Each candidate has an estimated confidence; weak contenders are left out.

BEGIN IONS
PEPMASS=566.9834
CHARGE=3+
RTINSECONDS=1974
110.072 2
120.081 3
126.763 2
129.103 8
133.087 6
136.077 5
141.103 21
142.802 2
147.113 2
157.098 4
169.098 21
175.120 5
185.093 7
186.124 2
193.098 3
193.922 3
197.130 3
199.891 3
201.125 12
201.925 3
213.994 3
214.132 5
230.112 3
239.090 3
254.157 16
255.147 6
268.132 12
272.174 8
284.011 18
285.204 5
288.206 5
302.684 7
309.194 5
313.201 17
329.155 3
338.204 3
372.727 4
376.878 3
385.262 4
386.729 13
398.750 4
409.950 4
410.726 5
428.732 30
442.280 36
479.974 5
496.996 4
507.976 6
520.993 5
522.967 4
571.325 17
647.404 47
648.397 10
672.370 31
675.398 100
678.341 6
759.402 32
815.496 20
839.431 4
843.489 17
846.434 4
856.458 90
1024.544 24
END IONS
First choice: GRVPPPAPAPSTEGLPR, very strong, 99%
Theoretical neutral mass: 1697.9213 Da
Error: +4.2 ppm
Cleavages seen: 14 of 16
Source protein: Suppressor APC domain-containing protein 2 (SAPCD2, Q86UD0)
Taxon: Homo sapiens
Measured neutral mass: 1697.928 Da
Peak assignments:
141.103	int PA-CO
157.098	int PS-CO
169.098	int PA
175.120	y1+
185.093	int PS
197.130	int VP
214.132	b2+
254.157	b5++
255.147	y2-NH3+
272.174	y2+
285.204	a3+
302.684	b6++
313.201	b3+
338.204	b7++
385.262	y3+
386.729	b8++
428.732	y8++
442.280	y4+
571.325	y5+
647.404	a7+
672.370	y6+
675.398	b7+
759.402	y7+
815.496	a9+
839.431	y8-NH3+
843.489	b9+
856.458	y8+
1024.544	y10+

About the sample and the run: Sample source (organism): Homo sapiens. Cleavage enzyme: trypsin. MS2 fragmentation method: HCD.